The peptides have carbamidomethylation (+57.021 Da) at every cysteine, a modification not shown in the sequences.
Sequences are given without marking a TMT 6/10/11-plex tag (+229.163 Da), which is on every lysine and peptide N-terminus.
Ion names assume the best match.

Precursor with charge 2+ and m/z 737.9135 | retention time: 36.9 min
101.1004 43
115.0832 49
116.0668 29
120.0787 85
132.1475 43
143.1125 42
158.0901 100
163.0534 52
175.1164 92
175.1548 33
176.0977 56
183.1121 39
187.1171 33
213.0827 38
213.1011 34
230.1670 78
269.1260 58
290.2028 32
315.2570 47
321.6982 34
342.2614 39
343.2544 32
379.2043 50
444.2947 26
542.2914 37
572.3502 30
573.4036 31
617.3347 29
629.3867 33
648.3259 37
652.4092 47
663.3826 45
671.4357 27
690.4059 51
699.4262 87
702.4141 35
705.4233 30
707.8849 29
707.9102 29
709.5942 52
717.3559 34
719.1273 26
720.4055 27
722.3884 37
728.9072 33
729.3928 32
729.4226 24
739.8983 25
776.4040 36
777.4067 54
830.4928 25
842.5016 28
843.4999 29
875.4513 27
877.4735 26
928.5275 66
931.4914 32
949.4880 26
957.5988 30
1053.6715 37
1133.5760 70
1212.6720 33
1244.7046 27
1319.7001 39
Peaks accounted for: 175.1164 -> y1 +R, 776.4040 -> y7, 343.2544 -> b1 +L, 699.4262 -> b4 +EQV, 928.5275 -> b7 +AAS, 158.0901 -> y1-NH3, 315.2570 -> a1, 728.9072 -> precursor-H2O^2, 729.3928 -> precursor-NH3^2, 120.0787 -> F immonium
Peptide call: LEQVAASPFQR
ID confidence: probable, 90%
Could also be: n/a
Formula: C63[13C]4H108N17[15N]O19; Precursor mass error: -1.2 ppm; Bond coverage: 4 of 10; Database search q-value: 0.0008; Neutral mass: 1473.812 Da; Residues the ladder does not order: E2-V4, A5-S7, P8-Q10

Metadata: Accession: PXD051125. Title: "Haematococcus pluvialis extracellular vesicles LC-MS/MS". Recorded for this sample: organism: Haematococcus pluvialis; material: extracellular vesicles from culture medium; treatment: high light (350 µmol/m2/s) and sodium acetate (45 mM) stress; extract: exosome protein extraction kit, tryptic peptides; method: TMT labelling, HPLC fractionation, LC-MS/MS. Digest: trypsin.